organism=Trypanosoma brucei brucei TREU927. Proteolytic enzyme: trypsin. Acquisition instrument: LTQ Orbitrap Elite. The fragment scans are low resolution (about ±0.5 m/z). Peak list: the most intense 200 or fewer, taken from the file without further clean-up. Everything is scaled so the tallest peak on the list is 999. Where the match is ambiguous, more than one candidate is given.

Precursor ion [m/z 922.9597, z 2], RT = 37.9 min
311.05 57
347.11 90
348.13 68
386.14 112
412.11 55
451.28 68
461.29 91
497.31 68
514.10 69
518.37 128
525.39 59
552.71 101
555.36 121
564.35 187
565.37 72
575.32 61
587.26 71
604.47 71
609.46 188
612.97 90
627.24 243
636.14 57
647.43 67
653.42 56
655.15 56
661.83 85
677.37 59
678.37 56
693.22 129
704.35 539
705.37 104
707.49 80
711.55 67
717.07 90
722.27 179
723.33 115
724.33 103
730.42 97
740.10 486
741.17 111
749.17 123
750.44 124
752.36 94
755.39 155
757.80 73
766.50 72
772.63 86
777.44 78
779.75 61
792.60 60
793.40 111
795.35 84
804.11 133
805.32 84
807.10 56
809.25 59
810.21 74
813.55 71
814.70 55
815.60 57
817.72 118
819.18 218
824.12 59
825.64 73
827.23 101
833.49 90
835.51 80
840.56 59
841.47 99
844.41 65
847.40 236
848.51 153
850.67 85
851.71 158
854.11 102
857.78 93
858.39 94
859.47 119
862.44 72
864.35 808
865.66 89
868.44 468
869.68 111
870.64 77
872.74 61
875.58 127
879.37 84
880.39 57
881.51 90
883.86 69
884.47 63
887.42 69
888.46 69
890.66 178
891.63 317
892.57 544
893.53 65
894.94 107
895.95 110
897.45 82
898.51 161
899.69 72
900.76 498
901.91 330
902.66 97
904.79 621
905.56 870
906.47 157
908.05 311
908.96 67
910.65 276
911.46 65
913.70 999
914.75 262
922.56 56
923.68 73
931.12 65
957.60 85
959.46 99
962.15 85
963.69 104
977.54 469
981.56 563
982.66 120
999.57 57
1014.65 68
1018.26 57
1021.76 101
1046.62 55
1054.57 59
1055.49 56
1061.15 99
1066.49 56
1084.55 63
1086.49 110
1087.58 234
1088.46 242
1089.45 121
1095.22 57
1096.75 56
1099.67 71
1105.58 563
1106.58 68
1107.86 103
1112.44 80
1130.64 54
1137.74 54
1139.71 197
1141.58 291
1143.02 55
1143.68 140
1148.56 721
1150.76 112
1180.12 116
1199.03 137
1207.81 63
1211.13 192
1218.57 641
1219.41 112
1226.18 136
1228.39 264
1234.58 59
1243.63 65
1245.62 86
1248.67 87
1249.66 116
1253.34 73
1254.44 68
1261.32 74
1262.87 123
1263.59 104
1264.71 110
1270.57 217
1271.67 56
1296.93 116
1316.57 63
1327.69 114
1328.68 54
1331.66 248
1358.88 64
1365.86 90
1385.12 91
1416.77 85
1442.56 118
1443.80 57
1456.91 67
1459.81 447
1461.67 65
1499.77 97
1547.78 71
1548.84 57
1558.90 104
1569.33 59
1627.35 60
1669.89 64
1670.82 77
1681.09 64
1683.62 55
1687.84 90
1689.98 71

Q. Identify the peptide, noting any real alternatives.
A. SQAVQLLQIC[Carbamidomethyl]GEGDAQK
Est. probability: 0.99

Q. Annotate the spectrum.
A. 461.29 (y4), 518.37 (y5), 647.43 (y6), 704.35 (y7), 864.35 (y8), 977.54 (y9), 1105.58 (y10), 1218.57 (y11), 1331.66 (y12), 1459.81 (y13), 730.42 (y13^2), 1558.90 (y14), 386.14 (b4), 627.24 (b6), 868.44 (b8), 981.56 (b9), 1141.58 (b10), 1327.69 (b12), 1499.77 (b14), 959.46 (y9-18), 1088.46 (y10-17), 497.31 (b5-17), 1670.82 (a16), 913.70 (parent-18^2), 705.37 (y7 isotope), 982.66 (b9 isotope), 1089.45 (y10-17 isotope), 1106.58 (y10 isotope), 1219.41 (y11 isotope), 1328.68 (b12 isotope)

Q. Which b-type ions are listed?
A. b4, b6, b8, b9, b10, b12 and b14.

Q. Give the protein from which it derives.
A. Uncharacterized protein (Tb07.27M11.920, Q57WP3), residues 74 to 90.

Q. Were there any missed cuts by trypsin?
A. It has none.